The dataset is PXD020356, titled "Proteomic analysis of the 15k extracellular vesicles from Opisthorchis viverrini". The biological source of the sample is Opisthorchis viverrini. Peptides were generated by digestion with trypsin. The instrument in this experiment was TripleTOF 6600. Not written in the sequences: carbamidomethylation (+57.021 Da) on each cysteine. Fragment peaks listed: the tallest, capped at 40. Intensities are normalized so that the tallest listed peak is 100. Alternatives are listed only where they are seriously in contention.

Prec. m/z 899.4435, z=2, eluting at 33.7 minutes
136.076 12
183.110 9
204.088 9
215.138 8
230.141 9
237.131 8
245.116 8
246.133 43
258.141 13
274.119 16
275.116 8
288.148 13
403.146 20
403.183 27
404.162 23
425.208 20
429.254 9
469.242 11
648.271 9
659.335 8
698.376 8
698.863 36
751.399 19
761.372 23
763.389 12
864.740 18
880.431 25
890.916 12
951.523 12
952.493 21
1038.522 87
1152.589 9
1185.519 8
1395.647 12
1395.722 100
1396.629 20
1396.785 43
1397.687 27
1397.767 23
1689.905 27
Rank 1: CLEPFLSAENIVSYR
ID confidence: fairly high, 90%
Theoretical neutral mass: 1796.8767 Da; Explained intensity: 36%; Bond coverage: 6 of 14; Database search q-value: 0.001; Protein: LIM zinc-binding domain-containing protein (T265_05498, A0A074ZK81); Residues whose order the peaks leave open: C1-L2, P4-L6, S7-A8, N10-V12, S13-R15
Ion assignments:
425.208	y3 +SYR
751.399	y6 +NIV
880.431	y7 +E
1038.522	y9 +SA
1395.722	y12 +PFL
698.376	y12++
274.119	b2 +CL
890.916	parent-NH3++
136.076	imm Y